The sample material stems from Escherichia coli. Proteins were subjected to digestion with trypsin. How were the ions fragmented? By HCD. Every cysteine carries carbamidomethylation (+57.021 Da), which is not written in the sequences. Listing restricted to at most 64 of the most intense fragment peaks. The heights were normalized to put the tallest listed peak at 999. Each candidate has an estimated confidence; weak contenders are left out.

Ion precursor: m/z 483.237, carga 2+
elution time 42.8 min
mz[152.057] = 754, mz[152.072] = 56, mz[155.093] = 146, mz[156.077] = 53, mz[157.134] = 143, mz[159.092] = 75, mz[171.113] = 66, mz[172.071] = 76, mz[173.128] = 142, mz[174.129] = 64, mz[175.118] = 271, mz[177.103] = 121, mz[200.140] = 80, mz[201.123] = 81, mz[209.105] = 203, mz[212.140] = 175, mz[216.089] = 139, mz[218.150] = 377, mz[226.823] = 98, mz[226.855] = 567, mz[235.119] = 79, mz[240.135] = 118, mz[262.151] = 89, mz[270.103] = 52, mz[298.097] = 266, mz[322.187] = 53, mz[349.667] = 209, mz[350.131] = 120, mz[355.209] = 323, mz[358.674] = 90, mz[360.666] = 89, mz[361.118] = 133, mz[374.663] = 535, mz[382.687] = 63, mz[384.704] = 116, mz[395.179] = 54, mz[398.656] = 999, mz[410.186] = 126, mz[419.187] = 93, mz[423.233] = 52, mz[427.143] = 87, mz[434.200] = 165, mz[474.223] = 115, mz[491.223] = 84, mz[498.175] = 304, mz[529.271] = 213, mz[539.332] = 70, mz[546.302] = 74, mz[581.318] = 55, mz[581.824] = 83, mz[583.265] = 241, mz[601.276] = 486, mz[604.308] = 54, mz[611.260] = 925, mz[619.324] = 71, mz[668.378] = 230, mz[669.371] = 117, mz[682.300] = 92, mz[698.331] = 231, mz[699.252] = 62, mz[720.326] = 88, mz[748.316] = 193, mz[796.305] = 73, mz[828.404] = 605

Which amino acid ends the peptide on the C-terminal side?
Residue: lysine (K).

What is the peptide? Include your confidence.
HCEAIHAK [0.99]

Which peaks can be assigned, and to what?
m/z 200.140: y2-H2O
m/z 201.123: y2-NH3
m/z 218.150: y2
m/z 270.103: a2
m/z 298.097: b2
m/z 322.187: internal-AIH
m/z 355.209: y3
m/z 361.118: internal-CEA
m/z 374.663: b6(2+)
m/z 410.186: b7(2+)
m/z 427.143: b3
m/z 474.223: p-H2O(2+)
m/z 498.175: b4
m/z 539.332: y5
m/z 583.265: a5
m/z 611.260: b5
m/z 668.378: y6
m/z 720.326: a6
m/z 748.316: b6
m/z 828.404: y7

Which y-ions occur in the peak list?
y2, y3, y5, y6 and y7.

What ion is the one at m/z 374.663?
The ion b6(2+) accounts for m/z 374.663: the first 6 residues (HCEAIH), charge 2+.